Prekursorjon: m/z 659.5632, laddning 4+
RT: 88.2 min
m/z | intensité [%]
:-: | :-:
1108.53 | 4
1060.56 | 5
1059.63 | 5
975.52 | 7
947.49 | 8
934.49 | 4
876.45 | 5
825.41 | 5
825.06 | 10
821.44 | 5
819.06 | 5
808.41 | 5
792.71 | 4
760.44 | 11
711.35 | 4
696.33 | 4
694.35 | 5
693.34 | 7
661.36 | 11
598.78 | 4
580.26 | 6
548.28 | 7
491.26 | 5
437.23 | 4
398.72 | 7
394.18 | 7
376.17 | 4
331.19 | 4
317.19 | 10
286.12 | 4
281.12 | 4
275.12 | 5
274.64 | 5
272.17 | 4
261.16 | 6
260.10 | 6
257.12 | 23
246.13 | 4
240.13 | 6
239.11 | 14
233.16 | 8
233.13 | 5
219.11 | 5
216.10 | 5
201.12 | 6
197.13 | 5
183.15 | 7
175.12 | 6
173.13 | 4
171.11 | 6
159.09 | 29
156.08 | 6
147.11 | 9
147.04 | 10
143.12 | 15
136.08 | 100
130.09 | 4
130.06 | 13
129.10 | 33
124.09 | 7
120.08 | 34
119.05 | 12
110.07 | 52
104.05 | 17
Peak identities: {"257.12": "y2", "394.18": "y3", "580.26": "y4", "693.34": "y5", "821.44": "y6", "598.78": "y9^2", "239.11": "y2-18", "376.17": "y3-18", "711.35": "b12-18^2", "233.13": "a2", "143.12": "internal GI-28", "171.11": "internal GI", "216.10": "internal TN", "275.12": "internal HH", "437.23": "internal IWH", "104.05": "imm M", "110.07": "imm H", "136.08": "imm Y", "159.09": "imm W"}
Hits:
  YPIEHGIITNWDDMEKIWHHT (confidence 90%)
Modified residues: none
Molecular formula: C121H171N31O34S
Calculated mass: 2634.2325 Da
Share of listed intensity explained: 48%
Neutral mass: 2634.224 Da
Termini: one end was not made by the enzyme
Residues the ladder does not order: Y1-D12, D13-E15, H20-T21

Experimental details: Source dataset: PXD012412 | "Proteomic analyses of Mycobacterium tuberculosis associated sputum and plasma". Organisms in this study: Mycobacterium tuberculosis and Homo sapiens. The sample: extract: FASP tryptic digest. The proteins underwent trypsin digestion. The fragmentation method was HCD, and the measurements were made on Q Exactive.